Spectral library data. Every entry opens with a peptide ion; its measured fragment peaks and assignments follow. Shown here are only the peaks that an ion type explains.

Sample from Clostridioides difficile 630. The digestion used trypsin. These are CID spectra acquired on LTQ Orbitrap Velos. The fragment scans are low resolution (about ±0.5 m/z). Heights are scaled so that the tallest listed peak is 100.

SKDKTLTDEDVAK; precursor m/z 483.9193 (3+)
| 317.3 | 14 | y3
| 337.3 | 18 | b6^2
| 455.2 | 18 | y12^3
| 560.5 | 19 | y10^2 or b5
| 567.5 | 22 | b10^2
| 616.7 | 100 | b11^2
| 676.4 | 18 | y6
| 777.4 | 19 | y7
Reliability: confident, 99%

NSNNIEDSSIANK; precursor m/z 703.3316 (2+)
| 261.2 | 7 | y2
| 332.2 | 19 | y3
| 413.2 | 10 | b4-NH3
| 430.2 | 8 | b4
| 445.3 | 7 | y4
| 526.2 | 18 | b5-NH3
| 532.3 | 11 | y5
| 543.2 | 39 | b5
| 544.3 | 6 | b5 13C
| 602.9 | 13 | y11^2
| 619.3 | 16 | y6
| 646.5 | 10 | y12^2
| 655.3 | 9 | b6-NH3
| 672.2 | 10 | b6
| 694.5 | 44 | precursor-H2O^2
| 734.3 | 28 | y7
| 735.4 | 6 | y7 13C
| 787.3 | 9 | b7
| 845.5 | 8 | y8-H2O
| 863.4 | 100 | y8
| 864.4 | 32 | y8 13C
| 976.5 | 24 | y9
| 977.5 | 9 | y9 13C
| 1056.5 | 11 | b10-H2O
| 1074.5 | 9 | b10
| 1090.6 | 19 | y10
| 1091.6 | 10 | y10 13C
| 1128.5 | 7 | b11-NH3
| 1204.6 | 12 | y11
Reliability: confident, 99%